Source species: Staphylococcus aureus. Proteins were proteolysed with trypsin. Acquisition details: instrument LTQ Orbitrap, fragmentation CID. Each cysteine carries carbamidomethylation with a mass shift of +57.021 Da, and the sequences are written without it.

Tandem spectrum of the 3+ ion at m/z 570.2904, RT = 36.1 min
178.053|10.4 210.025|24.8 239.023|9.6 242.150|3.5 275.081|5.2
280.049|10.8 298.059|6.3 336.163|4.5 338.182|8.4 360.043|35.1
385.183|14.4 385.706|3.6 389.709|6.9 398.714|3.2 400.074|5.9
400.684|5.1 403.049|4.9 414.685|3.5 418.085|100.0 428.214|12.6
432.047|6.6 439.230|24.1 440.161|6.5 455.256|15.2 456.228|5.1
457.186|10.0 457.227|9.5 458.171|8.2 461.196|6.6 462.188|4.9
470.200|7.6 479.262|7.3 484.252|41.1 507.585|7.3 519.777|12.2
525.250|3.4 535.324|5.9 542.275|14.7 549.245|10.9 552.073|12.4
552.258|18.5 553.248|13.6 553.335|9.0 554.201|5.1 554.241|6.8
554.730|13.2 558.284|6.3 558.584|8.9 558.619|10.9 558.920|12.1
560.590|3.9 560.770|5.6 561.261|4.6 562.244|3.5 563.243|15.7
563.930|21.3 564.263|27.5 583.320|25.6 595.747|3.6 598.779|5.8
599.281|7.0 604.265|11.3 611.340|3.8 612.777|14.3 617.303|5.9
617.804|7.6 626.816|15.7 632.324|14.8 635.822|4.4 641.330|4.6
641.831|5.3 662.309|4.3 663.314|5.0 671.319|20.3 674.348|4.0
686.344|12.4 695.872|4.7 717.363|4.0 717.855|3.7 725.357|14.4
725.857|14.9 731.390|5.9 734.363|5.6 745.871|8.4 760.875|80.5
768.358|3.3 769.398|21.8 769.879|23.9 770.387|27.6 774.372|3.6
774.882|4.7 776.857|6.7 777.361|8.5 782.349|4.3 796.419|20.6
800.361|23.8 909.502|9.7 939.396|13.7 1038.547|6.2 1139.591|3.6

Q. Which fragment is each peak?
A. 338.182 -> y2 +YR, 439.230 -> y3 +T, 671.319 -> y5 +TM, 336.163 -> y5++, 800.361 -> y6 +E, 400.684 -> y6++, 457.227 -> y7++ +I, 641.330 -> y11++, 734.363 -> y13++ +GE, 769.879 -> y14++ +A, 242.150 -> b3 +AVA, 428.214 -> b5 +GE, 796.419 -> b9, 909.502 -> b10 +I, 1038.547 -> b11 +E, 1139.591 -> b12 +T, 552.258 -> y4-H2O, 553.248 -> y4-NH3, 782.349 -> y6-H2O, 632.324 -> y11-H2O++, 725.357 -> y13-H2O++, 760.875 -> y14-H2O++, 641.831 -> y11++ isotope, 725.857 -> y13-H2O++ isotope, 770.387 -> y14++ isotope

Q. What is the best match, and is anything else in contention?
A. AVAGEGPTLIETMTYR - almost certain

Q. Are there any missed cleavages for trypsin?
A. No missed sites.